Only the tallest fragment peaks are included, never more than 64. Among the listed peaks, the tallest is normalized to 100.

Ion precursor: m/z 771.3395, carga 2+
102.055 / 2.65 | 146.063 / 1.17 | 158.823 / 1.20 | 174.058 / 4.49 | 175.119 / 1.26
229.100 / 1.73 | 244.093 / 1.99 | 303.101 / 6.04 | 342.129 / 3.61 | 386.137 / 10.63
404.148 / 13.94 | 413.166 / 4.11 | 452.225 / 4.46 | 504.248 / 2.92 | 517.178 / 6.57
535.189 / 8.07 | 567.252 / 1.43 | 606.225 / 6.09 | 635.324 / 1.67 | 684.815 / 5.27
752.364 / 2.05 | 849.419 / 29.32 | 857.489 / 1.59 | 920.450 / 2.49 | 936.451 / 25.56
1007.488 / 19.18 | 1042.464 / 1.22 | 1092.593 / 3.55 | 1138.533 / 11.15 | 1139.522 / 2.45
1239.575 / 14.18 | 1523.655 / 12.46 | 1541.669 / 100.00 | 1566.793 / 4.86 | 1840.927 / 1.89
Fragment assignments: p = 1541.669; y7 = 849.419; y8 = 936.451; y9 = 1007.488; y11 = 1239.575; b3 = 404.148; y10 = 1138.533; b3-H2O = 386.137; b4 = 535.189; b4-H2O = 517.178; b5 = 606.225; b2 = 303.101; y12²⁺ = 684.815; b1 = 174.058; y3 = 452.225; y9²⁺ = 504.248; immonium E = 102.055; y6 = 752.364; y4 = 567.252; y1 = 175.119; a1 = 146.063
Interpretation: (+42.01)-METMASPGKDNYR
Est. probability: 99%
Elemental formula: C63H100N18O23S2
Theoretical neutral mass: 1540.6650 Da
Error: -0.4 ppm
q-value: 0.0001
From protein: Importin subunit alpha-7 (KPNA6, O60684)
Taxon: Homo sapiens

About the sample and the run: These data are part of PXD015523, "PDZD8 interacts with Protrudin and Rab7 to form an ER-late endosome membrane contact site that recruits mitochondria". The material is from Homo sapiens. Cleaved with trypsin. Instrument of acquisition: Q Exactive Plus. Multiply charged fragments may be listed at their singly charged m/z, since the data were charge-deconvoluted.